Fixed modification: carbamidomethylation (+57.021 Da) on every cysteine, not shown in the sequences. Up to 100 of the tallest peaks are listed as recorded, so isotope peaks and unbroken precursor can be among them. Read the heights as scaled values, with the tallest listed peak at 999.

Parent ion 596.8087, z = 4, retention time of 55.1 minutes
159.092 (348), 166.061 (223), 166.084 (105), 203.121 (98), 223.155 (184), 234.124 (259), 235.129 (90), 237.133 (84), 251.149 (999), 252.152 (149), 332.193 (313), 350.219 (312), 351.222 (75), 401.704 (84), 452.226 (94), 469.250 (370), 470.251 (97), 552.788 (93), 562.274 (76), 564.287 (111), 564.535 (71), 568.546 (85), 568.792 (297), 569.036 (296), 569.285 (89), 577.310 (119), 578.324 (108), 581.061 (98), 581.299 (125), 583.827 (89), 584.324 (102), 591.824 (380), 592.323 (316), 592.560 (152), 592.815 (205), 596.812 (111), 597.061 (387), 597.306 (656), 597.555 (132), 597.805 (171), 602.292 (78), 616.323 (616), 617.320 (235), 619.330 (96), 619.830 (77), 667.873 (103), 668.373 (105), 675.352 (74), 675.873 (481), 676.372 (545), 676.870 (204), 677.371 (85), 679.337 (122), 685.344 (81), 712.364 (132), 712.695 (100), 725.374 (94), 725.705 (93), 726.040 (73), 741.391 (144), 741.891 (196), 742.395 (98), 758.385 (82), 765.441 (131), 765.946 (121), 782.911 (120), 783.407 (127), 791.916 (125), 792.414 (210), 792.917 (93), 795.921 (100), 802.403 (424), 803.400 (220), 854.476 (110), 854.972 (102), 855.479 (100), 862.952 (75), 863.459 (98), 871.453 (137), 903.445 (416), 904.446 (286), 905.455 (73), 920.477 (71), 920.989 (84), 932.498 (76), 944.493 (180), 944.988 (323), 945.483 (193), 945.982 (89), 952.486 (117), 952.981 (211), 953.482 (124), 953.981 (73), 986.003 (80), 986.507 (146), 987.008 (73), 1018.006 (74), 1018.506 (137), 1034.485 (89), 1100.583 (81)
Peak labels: 159.092 = imm W; 223.155 = a(2); 237.133 = internal HV; 251.149 = b(2); 252.152 = b(2) 13C; 332.193 = y(3); 350.219 = b(3); 351.222 = b(3) 13C; 401.704 = y(6)^2; 452.226 = y(7)^2; 469.250 = y(4); 470.251 = y(4) 13C; 591.824 = b(10)^2; 592.323 = b(10)^2 13C; 592.560 = prec-17^4; 592.815 = prec-17^4 13C; 596.812 = prec^4; 597.306 = internal PVPAMT; 616.323 = y(5); 617.320 = y(5) 13C; 675.873 = b(12)^2; 676.372 = b(12)^2 13C; 676.870 = b(12)^2 13C2; 677.371 = b(12)^2 13C3; 741.391 = b(13)^2; 741.891 = b(13)^2 13C; 742.395 = b(13)^2 13C2; 782.911 = b(14)-18^2; 783.407 = b(14)-17^2; 791.916 = b(14)^2; 792.414 = b(14)^2 13C; 792.917 = b(14)^2 13C2; 802.403 = y(6); 803.400 = y(6) 13C; 862.952 = y(15)^2; 863.459 = y(15)^2 13C; 903.445 = y(7); 904.446 = y(7) 13C; 905.455 = y(7) 13C2; 944.493 = y(16)^2; 944.988 = y(16)^2 13C; 945.483 = y(16)^2 13C2; 945.982 = y(16)^2 13C3; 986.003 = y(17)-64^2; 986.507 = b(8); 1018.006 = y(17)^2; 1018.506 = b(17)-17^2; 1034.485 = y(8)
Top hit: LHVM[Oxidation]YIGRPVPAMTWFHGQK (99%)
Formula: C111H166N30O25S2
Precursor error: -1.0 ppm
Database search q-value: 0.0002
Source protein: Titin (Ttn, A2ASS6)
Organism: Mus musculus

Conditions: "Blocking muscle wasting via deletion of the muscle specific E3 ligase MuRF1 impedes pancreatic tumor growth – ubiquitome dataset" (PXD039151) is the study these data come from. Sampled organism(s): Mus musculus. The sample: material: tibialis anterior muscle (pooled); extract: diGly (K-ε-GG) ubiquitin remnant peptide enrichment. enzyme=trypsin. Instrument: Orbitrap Fusion Lumos; fragmentation: HCD.